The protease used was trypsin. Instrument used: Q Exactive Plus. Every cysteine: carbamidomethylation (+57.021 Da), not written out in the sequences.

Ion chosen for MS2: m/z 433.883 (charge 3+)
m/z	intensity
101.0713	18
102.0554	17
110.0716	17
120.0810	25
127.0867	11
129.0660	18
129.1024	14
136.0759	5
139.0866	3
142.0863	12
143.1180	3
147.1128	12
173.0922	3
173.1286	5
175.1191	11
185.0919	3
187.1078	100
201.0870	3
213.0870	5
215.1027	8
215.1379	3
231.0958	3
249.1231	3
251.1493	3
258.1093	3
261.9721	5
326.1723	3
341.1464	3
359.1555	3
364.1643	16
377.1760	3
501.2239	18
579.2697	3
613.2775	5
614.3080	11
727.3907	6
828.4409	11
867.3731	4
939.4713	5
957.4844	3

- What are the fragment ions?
  101.0713 int GA-CO; 102.0554 immonium E; 110.0716 immonium H; 129.0660 int GA; 129.1024 y1-H2O; 147.1128 y1; 173.0922 int AE-CO; 187.1078 a2; 201.0870 int AE; 213.0870 int ET-H2O; 215.1027 b2; 215.1379 int TL; 231.0958 int ET; 251.1493 int LH; 258.1093 int GAE; 359.1555 int GAET; 364.1643 y3; 501.2239 y4; 614.3080 y5; 727.3907 y6; 828.4409 y7; 939.4713 y8-H2O; 957.4844 y8

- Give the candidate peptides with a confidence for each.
  DVGAETLLHGCK
Confidence: 99%

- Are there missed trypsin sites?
  It has none.

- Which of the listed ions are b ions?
  b2.

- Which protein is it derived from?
  Cytosolic non-specific dipeptidase (CNDP2, A0A8C0LZG9), residues 290 to 301.

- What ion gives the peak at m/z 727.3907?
  The peak at m/z 727.3907 comes from y6, that is, the last 6 residues (LLHGCK), charge 1+.